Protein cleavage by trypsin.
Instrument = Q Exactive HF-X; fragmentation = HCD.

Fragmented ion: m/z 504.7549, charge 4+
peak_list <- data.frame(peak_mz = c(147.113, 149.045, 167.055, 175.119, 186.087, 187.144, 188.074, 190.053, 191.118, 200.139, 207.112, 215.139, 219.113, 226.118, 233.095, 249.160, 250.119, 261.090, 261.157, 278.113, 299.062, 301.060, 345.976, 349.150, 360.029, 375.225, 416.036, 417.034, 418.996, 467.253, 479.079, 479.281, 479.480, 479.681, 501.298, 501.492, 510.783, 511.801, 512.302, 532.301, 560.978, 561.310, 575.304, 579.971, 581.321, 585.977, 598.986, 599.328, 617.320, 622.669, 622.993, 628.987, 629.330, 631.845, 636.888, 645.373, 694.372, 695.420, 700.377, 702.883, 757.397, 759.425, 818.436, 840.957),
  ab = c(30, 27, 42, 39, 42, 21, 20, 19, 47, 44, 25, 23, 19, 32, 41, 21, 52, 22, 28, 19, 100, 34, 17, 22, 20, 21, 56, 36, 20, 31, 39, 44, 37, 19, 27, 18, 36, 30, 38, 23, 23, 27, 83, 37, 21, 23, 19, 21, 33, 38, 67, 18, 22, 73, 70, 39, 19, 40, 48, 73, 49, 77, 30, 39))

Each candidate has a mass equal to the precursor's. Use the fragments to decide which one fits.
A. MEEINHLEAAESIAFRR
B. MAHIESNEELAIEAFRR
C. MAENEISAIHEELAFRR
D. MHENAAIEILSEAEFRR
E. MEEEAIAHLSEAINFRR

Choice A, MEEINHLEAAESIAFRR. Ion types: b and y; matched: 11 for A, 2 for B, 2 for C, 2 for D and 4 for E.

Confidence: 0.99
Peak labels: 175.119 is y1 +R, 375.225 is y6(2+), 510.783 is y9(2+) +AAE, 575.304 is y10(2+) +E, 631.845 is y11(2+) +L, 700.377 is y12(2+) +H, 467.253 is y12(3+), 757.397 is y13(2+) +N, 585.977 is y15(3+) +EI, 628.987 is y16(3+) +E, 261.090 is b2 +ME, 532.301 is y4-NH3, 233.095 is a2